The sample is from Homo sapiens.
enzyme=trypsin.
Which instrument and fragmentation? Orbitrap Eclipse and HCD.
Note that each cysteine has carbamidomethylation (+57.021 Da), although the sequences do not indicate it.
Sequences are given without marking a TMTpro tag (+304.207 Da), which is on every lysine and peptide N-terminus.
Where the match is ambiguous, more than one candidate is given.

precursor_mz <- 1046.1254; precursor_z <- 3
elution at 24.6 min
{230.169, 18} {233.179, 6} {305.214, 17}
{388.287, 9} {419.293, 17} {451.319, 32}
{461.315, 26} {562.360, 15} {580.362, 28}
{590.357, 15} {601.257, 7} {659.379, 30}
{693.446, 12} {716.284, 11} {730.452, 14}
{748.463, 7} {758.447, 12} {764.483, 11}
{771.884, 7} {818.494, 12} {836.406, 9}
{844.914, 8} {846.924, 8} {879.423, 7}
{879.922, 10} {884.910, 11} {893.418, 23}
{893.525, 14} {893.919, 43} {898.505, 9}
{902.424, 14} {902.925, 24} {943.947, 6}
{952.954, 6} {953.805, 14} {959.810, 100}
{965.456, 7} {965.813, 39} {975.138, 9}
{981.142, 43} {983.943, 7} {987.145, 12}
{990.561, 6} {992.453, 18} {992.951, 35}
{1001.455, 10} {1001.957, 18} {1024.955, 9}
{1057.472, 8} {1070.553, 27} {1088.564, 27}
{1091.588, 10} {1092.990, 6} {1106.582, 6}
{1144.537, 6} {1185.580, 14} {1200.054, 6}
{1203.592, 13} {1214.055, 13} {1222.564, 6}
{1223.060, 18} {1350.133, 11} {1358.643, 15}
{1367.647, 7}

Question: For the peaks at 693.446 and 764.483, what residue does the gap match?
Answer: Gap of 71.037 observed, consistent with residue mass 71.037 for alanine (A).

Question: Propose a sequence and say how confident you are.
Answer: RES(ph)VAS(ph)GDDRAEEDM(ox)DEAIEK
How sure: 99%

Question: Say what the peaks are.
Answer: y1 451.319; y2 580.362; y3 693.446; y4 764.483; y5 893.525; b1 461.315; b2 590.357; y7-CH4SO 1091.588; b3-H3PO4 659.379; b4-H3PO4 758.447; a2 562.360; whole tag 305.214

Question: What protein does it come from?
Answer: Microtubule-associated protein 1B (MAP1B, P46821), residues 990 to 1010.

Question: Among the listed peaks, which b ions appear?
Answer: b1 and b2.

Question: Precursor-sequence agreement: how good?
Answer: Expected m/z 1046.1273; deviation -1.9 ppm.